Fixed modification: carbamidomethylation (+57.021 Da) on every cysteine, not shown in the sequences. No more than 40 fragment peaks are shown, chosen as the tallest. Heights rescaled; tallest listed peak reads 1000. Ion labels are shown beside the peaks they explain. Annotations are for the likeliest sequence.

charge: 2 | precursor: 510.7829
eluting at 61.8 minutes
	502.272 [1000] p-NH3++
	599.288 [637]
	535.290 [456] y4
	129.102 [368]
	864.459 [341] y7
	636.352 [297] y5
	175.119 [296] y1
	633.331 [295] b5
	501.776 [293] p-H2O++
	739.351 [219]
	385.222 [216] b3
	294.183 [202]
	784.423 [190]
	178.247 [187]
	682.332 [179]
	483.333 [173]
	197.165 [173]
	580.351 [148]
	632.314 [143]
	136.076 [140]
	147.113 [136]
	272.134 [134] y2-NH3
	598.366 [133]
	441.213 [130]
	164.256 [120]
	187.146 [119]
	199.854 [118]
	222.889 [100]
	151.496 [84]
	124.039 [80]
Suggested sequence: RLDTFVNR
Confidence in the match: 0.99
Calculated mass: 1019.5512 Da | Precursor mass error: +0.0 ppm | Intensity explained: 47% | Protein: RNA-binding S4 domain-containing protein (C47B2.9, Q9U3L4) | Position in protein: 57-64 | Neutral mass: 1019.551 Da | Order taken from the database: L2-D3, V6-N7

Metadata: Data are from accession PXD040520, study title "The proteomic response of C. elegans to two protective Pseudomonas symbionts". Organism: Caenorhabditis elegans. Conditions of this sample: material: whole body; genotype: wild type; treatment: Pseudomonas lurida MYb11; time: 12 h post L4 (young adult); medium: peptone-free medium plates. Protease for the digest: trypsin. The measurements used Orbitrap Fusion Lumos as the mass spectrometer and HCD for fragmentation.